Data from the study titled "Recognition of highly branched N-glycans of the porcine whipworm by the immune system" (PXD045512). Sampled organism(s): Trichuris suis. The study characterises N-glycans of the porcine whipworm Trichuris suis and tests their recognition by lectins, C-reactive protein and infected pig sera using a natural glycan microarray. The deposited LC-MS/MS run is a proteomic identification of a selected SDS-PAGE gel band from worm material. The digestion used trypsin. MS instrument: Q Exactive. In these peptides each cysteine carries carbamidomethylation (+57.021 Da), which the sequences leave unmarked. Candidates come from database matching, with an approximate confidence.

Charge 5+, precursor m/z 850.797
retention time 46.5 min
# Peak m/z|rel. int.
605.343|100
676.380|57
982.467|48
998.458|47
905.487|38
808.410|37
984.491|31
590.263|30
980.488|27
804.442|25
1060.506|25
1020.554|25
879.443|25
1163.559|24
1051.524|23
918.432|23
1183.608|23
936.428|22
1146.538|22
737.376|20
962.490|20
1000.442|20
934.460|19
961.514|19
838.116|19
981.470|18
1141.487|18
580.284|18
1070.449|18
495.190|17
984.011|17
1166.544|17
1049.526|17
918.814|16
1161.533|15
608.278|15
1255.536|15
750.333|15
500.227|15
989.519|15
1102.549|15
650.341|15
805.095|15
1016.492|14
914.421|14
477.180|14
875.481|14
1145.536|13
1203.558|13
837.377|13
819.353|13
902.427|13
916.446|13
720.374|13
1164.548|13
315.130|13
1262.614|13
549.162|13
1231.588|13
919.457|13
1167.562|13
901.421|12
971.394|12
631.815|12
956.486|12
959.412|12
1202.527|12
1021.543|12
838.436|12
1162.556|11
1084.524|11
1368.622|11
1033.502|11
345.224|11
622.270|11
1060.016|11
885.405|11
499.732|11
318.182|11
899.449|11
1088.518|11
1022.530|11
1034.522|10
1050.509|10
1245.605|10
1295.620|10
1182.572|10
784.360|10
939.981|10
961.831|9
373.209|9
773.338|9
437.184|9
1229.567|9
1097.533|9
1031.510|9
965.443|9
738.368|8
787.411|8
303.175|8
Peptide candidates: {"LCGSGFQSVINVAQDFLTGDCDIGIAGGTENM(+15.99)TQAPYAVR with an M+1 precursor": "low, 55%", "LCGSGFQSVINVAQDFLTGDCDIGIAGGTEN(+0.98)M(+15.99)TQAPYAVR": "very low, 30%", "LCGSGFQSVINVAQ(+0.98)DFLTGDCDIGIAGGTENM(+15.99)TQAPYAVR": "very low, 5%"}
The extra dalton could be deamidation or an isotope peak.
Protein: Acetyl-CoA C-acetyltransferase (M513_10372, A0A085NEL3)
Residues: 91-130
Taxon: Trichuris suis
Neutral mass: 4248.949 Da (M+1 peak)
Labelled peaks, assuming the first: 345.224: y3, 605.343: y5, 303.175: y5 2+, 676.380: y6, 804.442: y7, 905.487: y8, 1166.544: y10, 1295.620: y11, 622.270: b6, 750.333: b7, 936.428: b9, 1049.526: b10, 1163.559: b11, 1262.614: b12, 787.411: y7-NH3, 1034.522: y9-H2O, 981.470: y19-H2O 2+, 819.353: b8-H2O, 918.432: b9-H2O, 1031.510: b10-H2O, 1145.536: b11-H2O, 1146.538: b11-NH3, 1245.605: b12-NH3, 315.130: internal AQD